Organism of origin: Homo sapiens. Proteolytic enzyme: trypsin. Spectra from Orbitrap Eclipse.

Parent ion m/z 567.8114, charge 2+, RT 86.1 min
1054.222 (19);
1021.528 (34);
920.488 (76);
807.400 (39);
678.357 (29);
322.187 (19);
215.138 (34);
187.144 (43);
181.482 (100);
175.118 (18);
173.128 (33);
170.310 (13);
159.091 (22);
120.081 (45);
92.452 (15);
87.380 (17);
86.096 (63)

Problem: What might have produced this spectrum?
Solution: {"LTLENEIFR": "99%"}

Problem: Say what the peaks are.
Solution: 86.10 (imm L/I) | 120.08 (imm F) | 175.12 (y1) | 187.14 (a2) | 215.14 (b2) | 322.19 (y2) | 678.36 (y5) | 807.40 (y6) | 920.49 (y7) | 1021.53 (y8)

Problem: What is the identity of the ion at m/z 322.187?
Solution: The peak at m/z 322.187 belongs to y2, i.e. the last 2 residues (FR), charge 1+.